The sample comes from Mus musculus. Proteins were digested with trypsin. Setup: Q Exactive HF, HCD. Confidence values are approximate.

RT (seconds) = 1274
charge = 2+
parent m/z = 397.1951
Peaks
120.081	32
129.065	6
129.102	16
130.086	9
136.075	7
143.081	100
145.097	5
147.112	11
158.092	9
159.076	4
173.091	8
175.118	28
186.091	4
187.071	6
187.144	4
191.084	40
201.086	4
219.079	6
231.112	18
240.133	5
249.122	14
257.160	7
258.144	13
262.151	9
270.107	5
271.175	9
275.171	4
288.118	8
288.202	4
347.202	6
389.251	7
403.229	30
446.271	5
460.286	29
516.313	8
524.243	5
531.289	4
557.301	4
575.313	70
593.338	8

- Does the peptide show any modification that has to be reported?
  No reportable modification.

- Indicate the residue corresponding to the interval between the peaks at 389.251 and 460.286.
  The residue mass of alanine (A) is 71.037, which matches the gap of 71.035.

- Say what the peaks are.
  175.118 y1 | 288.202 y2 | 389.251 y3 | 460.286 y4 | 575.313 y5 | 219.079 b2 | 158.092 y1-NH3 | 271.175 y2-NH3 | 557.301 y5-H2O | 191.084 a2 | 270.107 internal-DAT-H2O | 288.118 internal-DAT

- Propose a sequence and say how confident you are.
  SMDATLR
Probability correct: 0.99

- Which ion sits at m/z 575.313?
  The m/z 575.313 peak is y5, meaning the last 5 residues (DATLR), charge 1+.

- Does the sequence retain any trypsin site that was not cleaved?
  No missed cleavages.

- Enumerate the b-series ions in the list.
  b2.